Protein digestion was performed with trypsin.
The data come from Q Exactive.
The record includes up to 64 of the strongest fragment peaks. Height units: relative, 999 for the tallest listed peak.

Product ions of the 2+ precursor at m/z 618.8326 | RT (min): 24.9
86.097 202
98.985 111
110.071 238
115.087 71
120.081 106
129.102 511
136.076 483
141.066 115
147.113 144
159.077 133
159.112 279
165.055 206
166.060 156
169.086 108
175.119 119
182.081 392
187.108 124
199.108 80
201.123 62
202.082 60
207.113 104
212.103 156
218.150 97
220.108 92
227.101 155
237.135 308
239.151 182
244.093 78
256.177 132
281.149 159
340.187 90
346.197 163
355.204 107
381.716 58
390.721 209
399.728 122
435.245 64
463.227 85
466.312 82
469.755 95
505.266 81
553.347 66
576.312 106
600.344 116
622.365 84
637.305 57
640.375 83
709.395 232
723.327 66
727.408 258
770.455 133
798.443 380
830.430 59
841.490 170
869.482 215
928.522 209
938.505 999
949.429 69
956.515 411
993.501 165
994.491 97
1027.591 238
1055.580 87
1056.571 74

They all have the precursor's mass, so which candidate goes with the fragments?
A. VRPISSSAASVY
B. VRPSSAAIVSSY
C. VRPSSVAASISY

A
Matching the b and y ions to the spectrum gives 13 for A, 3 for B and 3 for C.

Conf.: near certain
Assignments:
- 938.505: b10-H2O
- 136.076: imm. Y
- 956.515: b10
- 182.081: y1
- 798.443: b8
- 159.112: int SV-CO
- 727.408: b7
- 1027.591: a11
- 709.395: b7-H2O
- 869.482: b9
- 928.522: a10
- 390.721: b8-H2O++
- 86.097: imm. L/I
- 239.151: b2-NH3
- 841.490: a9
- 281.149: y2
- 159.077: int SA
- 770.455: a8
- 256.177: b2
- 187.108: int SV
- 399.728: b8++
- 141.066: int SA-H2O
- 355.204: b7-H2O++
- 469.755: b10-H2O++
- 1055.580: b11
- 622.365: b6-H2O
- 640.375: b6
- 466.312: b4
- 553.347: b5
- 435.245: b9++
- 201.123: int IS